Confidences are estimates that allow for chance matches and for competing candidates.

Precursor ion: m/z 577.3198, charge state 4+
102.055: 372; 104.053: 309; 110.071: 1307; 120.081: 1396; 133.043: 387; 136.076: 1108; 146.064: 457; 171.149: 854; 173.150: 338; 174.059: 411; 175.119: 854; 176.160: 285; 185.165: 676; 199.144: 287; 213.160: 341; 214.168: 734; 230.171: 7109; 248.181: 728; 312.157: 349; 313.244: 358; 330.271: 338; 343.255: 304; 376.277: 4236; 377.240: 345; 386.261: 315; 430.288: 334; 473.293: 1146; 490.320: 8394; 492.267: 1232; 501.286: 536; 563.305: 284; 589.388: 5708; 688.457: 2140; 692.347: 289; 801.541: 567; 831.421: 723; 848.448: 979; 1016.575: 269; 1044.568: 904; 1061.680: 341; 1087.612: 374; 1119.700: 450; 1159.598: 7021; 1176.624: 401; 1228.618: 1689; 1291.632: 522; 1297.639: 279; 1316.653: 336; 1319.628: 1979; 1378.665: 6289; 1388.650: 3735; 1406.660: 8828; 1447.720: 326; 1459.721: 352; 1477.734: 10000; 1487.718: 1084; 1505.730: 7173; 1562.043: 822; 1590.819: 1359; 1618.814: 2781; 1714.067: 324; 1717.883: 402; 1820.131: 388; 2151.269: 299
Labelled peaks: y1+ 376.277 | y2+ 490.320 | y3+ 589.388 | y4+ 688.457 | y5+ 801.541 | b1+ 377.240 | b2+ 492.267 | b3+ 563.305 | b4+ 692.347 | b5+ 848.448 | b7+ 1044.568 | b8+ 1159.598 | b9+ 1319.628 | b10+ 1406.660 | b11+ 1505.730 | b12+ 1618.814 | b13+ 1717.883 | y2-NH3+ 473.293 | b5-NH3+ 831.421 | b10-H2O+ 1388.650 | b11-H2O+ 1487.718 | a7+ 1016.575 | a9+ 1291.632 | a10+ 1378.665 | a11+ 1477.734 | a12+ 1590.819 | int. VV-CO 171.149 | int. VI-CO 185.165 | int. VV 199.144 | int. VI 213.160 | int. PVD 312.157 | Imm-E 102.055 | Imm-F 120.081 | Imm-C(cam) 133.043 | whole tag 230.171
Peptide matches:
  [+229.1629]-FDAERPVDC[+57.0215]SVIVVNK[+229.1629] (99%)
PTMs: a TMT 6/10/11-plex tag on the N-terminus, carbamidomethylation on C9 and a TMT 6/10/11-plex tag on K16
Molecular formula: C96[13C]8H170N24[15N]2O30S
Calculated monoisotopic mass: 2305.2506 Da
Mass error: -0.2 ppm
Share of listed intensity explained: 86%
Cleavages seen: 14 of 15
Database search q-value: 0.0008
Source protein: Nuclear receptor coactivator 5 (NCOA5, Q9HCD5)
Organism: Homo sapiens

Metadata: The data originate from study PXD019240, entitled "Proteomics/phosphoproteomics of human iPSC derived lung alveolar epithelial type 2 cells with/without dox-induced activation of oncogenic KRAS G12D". The biological source of the sample is Homo sapiens. Sample conditions: strain: iPSC line with NKX2-1 GFP and SFTPC tdTomato reporters; material: iPSC-derived alveolar epithelial type 2 cells; genotype: doxycycline-inducible KRAS G12D in AAVS1; extract: whole proteome; tmt mix: doxycycline vs vehicle. Protein digestion was performed with trypsin. What were the spectra measured on? Q Exactive HF-X. The software merged each recognised isotope cluster into one peak at charge 1.